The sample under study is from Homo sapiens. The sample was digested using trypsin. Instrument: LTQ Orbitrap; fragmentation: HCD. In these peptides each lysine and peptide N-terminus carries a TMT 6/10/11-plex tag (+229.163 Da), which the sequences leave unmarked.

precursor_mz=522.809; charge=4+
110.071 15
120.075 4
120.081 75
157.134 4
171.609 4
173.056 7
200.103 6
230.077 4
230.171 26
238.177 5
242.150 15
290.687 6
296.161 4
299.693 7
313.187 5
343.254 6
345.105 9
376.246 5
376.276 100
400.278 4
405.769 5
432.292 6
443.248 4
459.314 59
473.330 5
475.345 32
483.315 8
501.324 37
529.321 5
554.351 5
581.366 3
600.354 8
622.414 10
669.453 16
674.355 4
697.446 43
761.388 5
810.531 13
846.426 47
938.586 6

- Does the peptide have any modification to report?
  The answer is no.

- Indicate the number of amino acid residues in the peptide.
  16 residues long.

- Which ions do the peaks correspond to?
  376.28: y1
475.35: y2
238.18: y2++
622.41: y3
343.25: b1
400.28: b2
501.32: b3
697.45: b5
810.53: b6
938.59: b7
483.32: b3-H2O
473.33: a3
669.45: a5
173.06: internal-GD
200.10: internal-QA
230.08: internal-GDG
242.15: internal-LQ
313.19: internal-LQA
345.11: internal-GDGD
120.08: imm F
230.17: whole tag

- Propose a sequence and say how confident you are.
  LGTPVLQALGDGDFVK
Probability: 99%

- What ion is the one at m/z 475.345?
  The ion at m/z 475.345 is y2, corresponding to the last 2 residues (VK), charge 1+.

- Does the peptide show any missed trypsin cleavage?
  No, none.